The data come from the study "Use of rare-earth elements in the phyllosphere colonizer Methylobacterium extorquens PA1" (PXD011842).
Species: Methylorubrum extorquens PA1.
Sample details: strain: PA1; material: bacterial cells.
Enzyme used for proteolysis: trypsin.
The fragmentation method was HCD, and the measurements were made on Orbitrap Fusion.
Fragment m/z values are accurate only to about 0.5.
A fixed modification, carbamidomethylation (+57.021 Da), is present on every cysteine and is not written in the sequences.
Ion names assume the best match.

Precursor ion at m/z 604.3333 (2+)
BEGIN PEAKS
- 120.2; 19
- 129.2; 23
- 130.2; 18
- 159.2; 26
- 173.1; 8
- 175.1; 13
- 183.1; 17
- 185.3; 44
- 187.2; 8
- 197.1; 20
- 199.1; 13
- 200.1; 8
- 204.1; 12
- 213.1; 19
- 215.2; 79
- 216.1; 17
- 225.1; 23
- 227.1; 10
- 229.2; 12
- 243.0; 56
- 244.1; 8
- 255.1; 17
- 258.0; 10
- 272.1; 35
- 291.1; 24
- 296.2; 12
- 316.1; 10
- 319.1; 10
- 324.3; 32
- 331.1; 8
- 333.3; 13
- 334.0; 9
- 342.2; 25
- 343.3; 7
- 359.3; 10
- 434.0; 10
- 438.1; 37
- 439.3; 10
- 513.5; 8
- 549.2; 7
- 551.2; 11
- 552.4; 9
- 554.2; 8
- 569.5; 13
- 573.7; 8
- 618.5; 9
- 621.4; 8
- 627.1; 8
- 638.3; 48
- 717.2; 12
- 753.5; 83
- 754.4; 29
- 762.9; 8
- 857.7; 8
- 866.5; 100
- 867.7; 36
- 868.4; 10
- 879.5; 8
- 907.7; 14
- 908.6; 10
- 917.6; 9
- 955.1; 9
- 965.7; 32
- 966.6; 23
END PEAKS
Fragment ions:
| m/z | ion |
|---|---|
| 204.1 | y2 +GK |
| 291.1 | y3 +S |
| 438.1 | y4 +F |
| 551.2 | y5 +I |
| 638.3 | y6 +S |
| 753.5 | y7 +D |
| 866.5 | y8 +L |
| 434.0 | y8++ |
| 965.7 | y9 +V |
| 243.0 | b2 +EL |
| 342.2 | b3 +V |
| 917.6 | b8 |
| 129.2 | y1-H2O |
| 187.2 | y2-NH3 |
| 621.4 | y6-NH3 |
| 225.1 | b2-H2O |
| 324.3 | b3-H2O |
| 215.2 | a2 |
| 120.2 | imm(F) |
| 439.3 | y4 13C |
| 754.4 | y7 13C |
| 867.7 | y8 13C |
| 966.6 | y9 13C |
Sequences that fit:
1. ELVLDSIFSGK (confidence 99%)
Modifications: none | Molecular formula: C55H90N12O18 | Theoretical neutral mass: 1206.6496 Da | Matched intensity: 59% | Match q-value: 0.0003 | Protein match: DNA topoisomerase 4 subunit B (parE, A0AAX3WA19) | Residues: 281-291 | Neutral mass: 1206.652 Da | Order not shown by the fragments: E1-L2, G10-K11